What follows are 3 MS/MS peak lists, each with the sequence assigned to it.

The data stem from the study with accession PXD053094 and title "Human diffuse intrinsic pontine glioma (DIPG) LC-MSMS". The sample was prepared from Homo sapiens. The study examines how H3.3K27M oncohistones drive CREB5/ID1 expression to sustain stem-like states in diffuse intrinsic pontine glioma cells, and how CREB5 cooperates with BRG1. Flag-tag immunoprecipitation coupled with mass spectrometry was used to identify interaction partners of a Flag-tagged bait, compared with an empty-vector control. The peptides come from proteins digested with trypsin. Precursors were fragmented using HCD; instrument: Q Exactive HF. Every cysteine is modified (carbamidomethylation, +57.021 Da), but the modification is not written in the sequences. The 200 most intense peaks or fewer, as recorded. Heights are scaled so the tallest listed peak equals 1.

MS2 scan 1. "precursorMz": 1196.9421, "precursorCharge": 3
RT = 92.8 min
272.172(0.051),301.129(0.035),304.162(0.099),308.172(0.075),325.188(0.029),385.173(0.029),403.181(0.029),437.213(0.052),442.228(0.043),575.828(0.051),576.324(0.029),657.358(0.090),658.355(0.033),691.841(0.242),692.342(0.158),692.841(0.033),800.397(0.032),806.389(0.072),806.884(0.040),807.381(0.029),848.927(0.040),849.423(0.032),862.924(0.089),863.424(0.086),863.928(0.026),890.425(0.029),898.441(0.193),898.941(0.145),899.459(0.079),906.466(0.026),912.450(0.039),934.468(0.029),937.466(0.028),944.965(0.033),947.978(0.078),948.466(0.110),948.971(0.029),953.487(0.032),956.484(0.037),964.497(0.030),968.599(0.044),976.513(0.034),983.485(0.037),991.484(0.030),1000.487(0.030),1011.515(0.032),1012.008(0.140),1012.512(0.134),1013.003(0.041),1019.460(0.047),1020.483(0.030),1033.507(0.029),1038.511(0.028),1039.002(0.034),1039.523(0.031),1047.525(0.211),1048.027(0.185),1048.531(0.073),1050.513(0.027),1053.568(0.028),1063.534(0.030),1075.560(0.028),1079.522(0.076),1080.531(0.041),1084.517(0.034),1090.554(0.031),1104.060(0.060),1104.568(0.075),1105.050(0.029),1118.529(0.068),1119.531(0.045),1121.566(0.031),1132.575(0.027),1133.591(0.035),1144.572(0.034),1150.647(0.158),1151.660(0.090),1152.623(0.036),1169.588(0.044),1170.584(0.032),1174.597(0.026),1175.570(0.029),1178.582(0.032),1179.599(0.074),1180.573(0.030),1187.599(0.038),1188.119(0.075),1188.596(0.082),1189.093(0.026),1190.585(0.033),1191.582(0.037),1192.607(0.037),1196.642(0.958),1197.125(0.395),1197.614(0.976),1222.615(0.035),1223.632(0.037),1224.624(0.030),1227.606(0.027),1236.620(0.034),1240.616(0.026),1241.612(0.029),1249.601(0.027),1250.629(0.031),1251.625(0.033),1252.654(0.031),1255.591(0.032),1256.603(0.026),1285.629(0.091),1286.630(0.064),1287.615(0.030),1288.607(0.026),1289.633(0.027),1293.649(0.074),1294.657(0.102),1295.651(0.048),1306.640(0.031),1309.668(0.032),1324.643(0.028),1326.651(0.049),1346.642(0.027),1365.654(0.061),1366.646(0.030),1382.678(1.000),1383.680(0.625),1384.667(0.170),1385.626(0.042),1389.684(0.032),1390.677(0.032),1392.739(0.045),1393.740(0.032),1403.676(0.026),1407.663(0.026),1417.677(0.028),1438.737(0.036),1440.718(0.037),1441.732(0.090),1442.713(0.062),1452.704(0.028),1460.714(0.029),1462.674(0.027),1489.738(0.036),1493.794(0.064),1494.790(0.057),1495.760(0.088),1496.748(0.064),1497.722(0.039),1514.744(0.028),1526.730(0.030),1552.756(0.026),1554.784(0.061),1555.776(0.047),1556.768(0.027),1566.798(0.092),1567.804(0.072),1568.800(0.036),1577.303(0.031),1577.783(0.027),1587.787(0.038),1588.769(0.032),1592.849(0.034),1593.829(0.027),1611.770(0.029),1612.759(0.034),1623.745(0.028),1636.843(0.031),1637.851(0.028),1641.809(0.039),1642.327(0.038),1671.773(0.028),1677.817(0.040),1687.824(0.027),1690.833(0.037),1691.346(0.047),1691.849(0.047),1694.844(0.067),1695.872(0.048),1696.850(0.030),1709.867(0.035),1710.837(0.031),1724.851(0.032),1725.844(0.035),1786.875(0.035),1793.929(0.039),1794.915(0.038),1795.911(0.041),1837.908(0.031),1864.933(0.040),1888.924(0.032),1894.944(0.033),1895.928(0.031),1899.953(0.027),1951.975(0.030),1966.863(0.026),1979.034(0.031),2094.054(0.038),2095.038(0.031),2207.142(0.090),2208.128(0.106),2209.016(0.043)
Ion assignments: 304.162 (y2) | 308.172 (b3) | 437.213 (b4) | 691.841 (y11^2+) | 692.342 (y11^2+ 13C) | 692.841 (y11^2+ 13C2) | 806.389 (b15^2+) | 806.884 (b15^2+ 13C) | 807.381 (b15^2+ 13C2) | 862.924 (b16^2+) | 863.424 (b16^2+ 13C) | 863.928 (b16^2+ 13C2) | 898.441 (b17^2+) | 898.941 (b17^2+ 13C) | 912.450 (y7) | 947.978 (b18^2+) | 1012.008 (b19^2+) | 1012.512 (b19^2+ 13C) | 1019.460 (b9) | 1038.511 (b20-18^2+) | 1047.525 (b20^2+) | 1048.027 (b20^2+ 13C) | 1048.531 (b20^2+ 13C2) | 1104.060 (b21^2+) | 1104.568 (b21^2+ 13C) | 1118.529 (b10) | 1119.531 (b10 13C) | 1192.607 (b23-17^2+) | 1255.591 (b11) | 1256.603 (b11 13C) | 1285.629 (y10) | 1286.630 (y10 13C) | 1365.654 (y11-17) | 1366.646 (y11-17 13C) | 1382.678 (y11) | 1383.680 (y11 13C) | 1495.760 (y12) | 1566.798 (y13) | 1567.804 (y13 13C) | 1568.800 (y13 13C2) | 1577.303 (b29-17^2+) | 1611.770 (b15) | 1677.817 (y14-17) | 1694.844 (y14) | 1696.850 (a16) | 1724.851 (b16) | 1725.844 (b16 13C) | 1793.929 (y15) | 1894.944 (b18) | 2094.054 (b20) | 2207.142 (b21) | 2208.128 (b21 13C)
Top candidate: AHVESFNYAVHEGLGLAVQAIPPFEFAFKDER
Certainty: secure, 99%
Molecular formula: C167H242N42O47
Calculated mass: 3587.7838 Da
Backbone bonds with an ion: 15 of 31

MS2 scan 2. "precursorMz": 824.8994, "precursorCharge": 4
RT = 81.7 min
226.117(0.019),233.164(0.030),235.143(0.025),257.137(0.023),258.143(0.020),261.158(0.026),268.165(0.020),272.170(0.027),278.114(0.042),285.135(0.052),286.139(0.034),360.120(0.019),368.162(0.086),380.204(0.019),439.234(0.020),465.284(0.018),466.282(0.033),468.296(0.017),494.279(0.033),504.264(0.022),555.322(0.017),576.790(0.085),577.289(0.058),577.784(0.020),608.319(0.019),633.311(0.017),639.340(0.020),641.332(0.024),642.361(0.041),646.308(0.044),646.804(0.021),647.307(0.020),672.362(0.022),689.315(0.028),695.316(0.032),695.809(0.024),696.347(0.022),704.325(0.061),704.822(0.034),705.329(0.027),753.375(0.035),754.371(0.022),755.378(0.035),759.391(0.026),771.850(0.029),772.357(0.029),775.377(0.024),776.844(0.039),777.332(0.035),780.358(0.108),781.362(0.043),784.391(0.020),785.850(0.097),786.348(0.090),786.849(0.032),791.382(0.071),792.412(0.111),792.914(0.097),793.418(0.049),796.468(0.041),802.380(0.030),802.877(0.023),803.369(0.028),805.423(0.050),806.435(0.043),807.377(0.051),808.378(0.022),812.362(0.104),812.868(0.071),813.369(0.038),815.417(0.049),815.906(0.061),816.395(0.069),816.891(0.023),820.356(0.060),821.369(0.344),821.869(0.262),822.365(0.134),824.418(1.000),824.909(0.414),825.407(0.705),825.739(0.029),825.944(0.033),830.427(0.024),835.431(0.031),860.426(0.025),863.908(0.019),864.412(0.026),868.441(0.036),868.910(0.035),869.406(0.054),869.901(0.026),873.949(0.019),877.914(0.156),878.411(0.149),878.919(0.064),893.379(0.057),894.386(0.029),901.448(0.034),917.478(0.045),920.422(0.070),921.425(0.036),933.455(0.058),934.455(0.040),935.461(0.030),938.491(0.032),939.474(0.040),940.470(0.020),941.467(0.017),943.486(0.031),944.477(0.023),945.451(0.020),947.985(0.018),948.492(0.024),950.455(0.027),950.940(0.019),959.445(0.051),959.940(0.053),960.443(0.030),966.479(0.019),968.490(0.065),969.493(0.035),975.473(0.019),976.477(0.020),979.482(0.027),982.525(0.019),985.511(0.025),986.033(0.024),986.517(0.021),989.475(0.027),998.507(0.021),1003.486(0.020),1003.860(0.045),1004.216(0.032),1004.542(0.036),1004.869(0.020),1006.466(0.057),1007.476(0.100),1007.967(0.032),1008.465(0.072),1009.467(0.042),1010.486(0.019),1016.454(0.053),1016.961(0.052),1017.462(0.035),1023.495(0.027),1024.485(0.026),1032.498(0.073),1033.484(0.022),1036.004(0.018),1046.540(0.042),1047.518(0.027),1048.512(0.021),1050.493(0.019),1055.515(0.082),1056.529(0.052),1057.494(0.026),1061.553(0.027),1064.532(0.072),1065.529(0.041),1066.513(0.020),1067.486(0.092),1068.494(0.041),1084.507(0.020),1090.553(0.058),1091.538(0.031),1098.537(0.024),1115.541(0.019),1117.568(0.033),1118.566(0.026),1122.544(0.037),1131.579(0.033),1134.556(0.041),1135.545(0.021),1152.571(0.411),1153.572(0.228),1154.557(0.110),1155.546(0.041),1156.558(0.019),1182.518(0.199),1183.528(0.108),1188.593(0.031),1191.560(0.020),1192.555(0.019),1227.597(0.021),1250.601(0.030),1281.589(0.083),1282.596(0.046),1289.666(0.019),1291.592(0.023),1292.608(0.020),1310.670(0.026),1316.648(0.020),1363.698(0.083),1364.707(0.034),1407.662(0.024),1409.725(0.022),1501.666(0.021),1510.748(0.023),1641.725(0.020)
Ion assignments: 468.296 (y4) | 555.322 (y5) | 576.790 (y10^2+) | 577.289 (y10^2+ 13C) | 642.361 (y6) | 695.316 (b13-18^2+) | 695.809 (b13-17^2+) | 704.325 (b13^2+) | 704.822 (b13^2+ 13C) | 705.329 (b13^2+ 13C2) | 776.844 (b14-18^2+) | 777.332 (b14-17^2+) | 785.850 (b14^2+) | 786.348 (b14^2+ 13C) | 786.849 (b14^2+ 13C2) | 805.423 (y7) | 812.362 (b15-18^2+) | 812.868 (b15-18^2+ 13C) | 813.369 (b15-18^2+ 13C2) | 821.369 (b15^2+) | 821.869 (b15^2+ 13C) | 822.365 (b15^2+ 13C2) | 868.441 (b8) | 868.910 (b16-18^2+) | 869.406 (b16-17^2+) | 869.901 (b16-17^2+ 13C) | 877.914 (b16^2+) | 878.411 (b16^2+ 13C) | 878.919 (b16^2+ 13C2) | 939.474 (b9) | 940.470 (b9 13C) | 941.467 (b9 13C2) | 950.455 (y25^3+) | 950.940 (b17-17^2+) | 959.445 (b17^2+) | 959.940 (b17^2+ 13C) | 960.443 (b17^2+ 13C2) | 968.490 (y8) | 969.493 (y8 13C) | 1007.476 (b18-18^2+) | 1016.454 (b18^2+) | 1016.961 (b18^2+ 13C) | 1017.462 (b18^2+ 13C2) | 1055.515 (y9) | 1134.556 (y10-18) | 1135.545 (y10-17) | 1152.571 (y10) | 1153.572 (y10 13C) | 1191.560 (b11) | 1192.555 (b11 13C) | 1641.725 (b15)
Top candidate: ENGFHGLLAHDSEYALYNIPSYYSSHALK
Certainty: secure, 99%
Molecular formula: C151H214N38O46
Calculated mass: 3295.5574 Da
Backbone bonds with an ion: 17 of 28

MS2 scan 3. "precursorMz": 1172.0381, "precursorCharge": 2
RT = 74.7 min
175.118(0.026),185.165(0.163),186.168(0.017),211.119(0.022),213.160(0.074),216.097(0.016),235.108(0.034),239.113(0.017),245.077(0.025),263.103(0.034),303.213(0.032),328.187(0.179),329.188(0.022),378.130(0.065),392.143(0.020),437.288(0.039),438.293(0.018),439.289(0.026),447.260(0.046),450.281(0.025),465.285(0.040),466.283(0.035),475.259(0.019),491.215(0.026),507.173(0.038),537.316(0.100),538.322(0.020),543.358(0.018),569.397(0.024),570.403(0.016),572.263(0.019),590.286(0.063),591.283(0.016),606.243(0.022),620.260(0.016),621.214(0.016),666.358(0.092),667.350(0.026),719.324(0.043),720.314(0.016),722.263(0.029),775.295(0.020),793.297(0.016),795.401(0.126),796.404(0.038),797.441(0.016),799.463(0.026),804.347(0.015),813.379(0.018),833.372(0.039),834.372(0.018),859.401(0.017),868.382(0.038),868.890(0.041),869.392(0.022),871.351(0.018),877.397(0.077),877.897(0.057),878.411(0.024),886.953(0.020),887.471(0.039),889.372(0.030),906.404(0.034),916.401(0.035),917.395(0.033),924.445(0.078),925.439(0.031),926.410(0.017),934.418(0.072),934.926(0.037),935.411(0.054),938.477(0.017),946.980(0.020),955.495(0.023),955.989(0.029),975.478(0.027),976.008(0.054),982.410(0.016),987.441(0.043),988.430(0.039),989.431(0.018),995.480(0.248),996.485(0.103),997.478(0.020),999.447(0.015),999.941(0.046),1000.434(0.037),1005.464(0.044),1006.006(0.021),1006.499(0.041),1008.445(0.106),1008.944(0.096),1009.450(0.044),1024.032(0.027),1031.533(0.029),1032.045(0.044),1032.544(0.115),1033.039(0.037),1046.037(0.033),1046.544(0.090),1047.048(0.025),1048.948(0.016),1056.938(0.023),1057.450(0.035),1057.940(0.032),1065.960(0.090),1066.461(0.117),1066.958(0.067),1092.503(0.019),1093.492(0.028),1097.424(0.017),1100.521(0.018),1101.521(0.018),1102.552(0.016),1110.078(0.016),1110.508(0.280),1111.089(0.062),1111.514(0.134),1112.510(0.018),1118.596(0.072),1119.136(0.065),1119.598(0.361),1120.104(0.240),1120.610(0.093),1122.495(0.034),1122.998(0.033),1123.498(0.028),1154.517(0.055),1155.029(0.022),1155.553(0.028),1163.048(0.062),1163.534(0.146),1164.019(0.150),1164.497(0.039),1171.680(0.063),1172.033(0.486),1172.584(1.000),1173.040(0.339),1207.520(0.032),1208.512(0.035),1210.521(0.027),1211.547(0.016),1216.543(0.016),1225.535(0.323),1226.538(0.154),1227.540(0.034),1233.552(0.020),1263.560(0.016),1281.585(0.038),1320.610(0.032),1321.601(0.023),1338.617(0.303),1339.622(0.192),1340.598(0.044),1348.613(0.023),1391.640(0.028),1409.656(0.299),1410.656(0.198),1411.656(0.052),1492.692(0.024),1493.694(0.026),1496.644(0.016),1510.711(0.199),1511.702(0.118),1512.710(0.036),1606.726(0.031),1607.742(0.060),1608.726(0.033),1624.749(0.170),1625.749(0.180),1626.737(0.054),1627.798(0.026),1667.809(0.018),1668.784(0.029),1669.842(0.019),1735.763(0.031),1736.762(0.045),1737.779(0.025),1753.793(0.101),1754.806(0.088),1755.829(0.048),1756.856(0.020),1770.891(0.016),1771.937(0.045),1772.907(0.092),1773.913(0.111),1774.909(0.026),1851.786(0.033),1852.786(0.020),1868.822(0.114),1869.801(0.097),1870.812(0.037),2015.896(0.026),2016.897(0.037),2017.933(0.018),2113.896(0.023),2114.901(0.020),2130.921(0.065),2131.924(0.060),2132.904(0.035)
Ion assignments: 185.165 (a2) | 186.168 (a2 13C) | 213.160 (b2) | 216.097 (internal-NT) | 235.108 (internal-SF) | 245.077 (internal-DE) | 263.103 (internal-DF) | 303.213 (y2) | 328.187 (b3) | 329.188 (b3 13C) | 378.130 (internal-DFD) | 392.143 (internal-FDE) | 447.260 (a4) | 450.281 (y3) | 475.259 (b4) | 491.215 (internal-IDFD) | 507.173 (internal-DFDE) | 537.316 (y4) | 538.322 (y4 13C) | 590.286 (b5) | 666.358 (y5) | 719.324 (b6) | 795.401 (y6) | 796.404 (y6 13C) | 833.372 (b7) | 834.372 (b7 13C) | 877.397 (y15^2+) | 877.897 (y15^2+ 13C) | 916.401 (b8-18) | 924.445 (y7) | 926.410 (y16-17^2+) | 934.418 (b8) | 987.441 (b9-18) | 988.430 (b9-17) | 989.431 (b9-17 13C) | 995.480 (y8) | 996.485 (y8 13C) | 999.447 (y17-18^2+) | 999.941 (y17-17^2+) | 1000.434 (y17-17^2+ 13C) | 1005.464 (b9) | 1008.445 (y17^2+) | 1008.944 (y17^2+ 13C) | 1009.450 (y17^2+ 13C2) | 1057.450 (y18-17^2+) | 1065.960 (y18^2+) | 1066.461 (y18^2+ 13C) | 1066.958 (y18^2+ 13C2) | 1092.503 (y9-18) | 1093.492 (y9-17) | 1100.521 (b10-18) | 1101.521 (b10-17) | 1110.508 (y9) | 1111.514 (y9 13C) | 1112.510 (y9 13C2) | 1122.495 (y19^2+) | 1122.998 (y19^2+ 13C) | 1123.498 (y19^2+ 13C2) | 1163.534 (parent-17^2+) | 1172.033 (parent^2+) | 1207.520 (y10-18) | 1208.512 (y10-17) | 1216.543 (b11-17) | 1225.535 (y10) | 1226.538 (y10 13C) | 1227.540 (y10 13C2) | 1233.552 (b11) | 1320.610 (y11-18) | 1338.617 (y11) | 1339.622 (y11 13C) | 1391.640 (y12-18) | 1409.656 (y12) | 1410.656 (y12 13C) | 1411.656 (y12 13C2) | 1492.692 (y13-18) | 1493.694 (y13-17) | 1510.711 (y13) | 1511.702 (y13 13C) | 1512.710 (y13 13C2) | 1606.726 (y14-18) | 1607.742 (y14-18 13C) | 1624.749 (y14) | 1625.749 (y14 13C) | 1735.763 (y15-18) | 1736.762 (y15-17) | 1737.779 (y15-17 13C) | 1753.793 (y15) | 1754.806 (y15 13C) | 1851.786 (y16-17) | 1852.786 (y16-17 13C) | 1868.822 (y16) | 2015.896 (y17) | 2016.897 (y17 13C) | 2113.896 (y18-17) | 2114.901 (y18-17 13C) | 2130.921 (y18) | 2131.924 (y18 13C)
Top candidate: VIDFDENTALDDAEEESFRK
Certainty: secure, 99%
Molecular formula: C100H151N25O40
Calculated mass: 2342.0550 Da
Backbone bonds with an ion: 18 of 19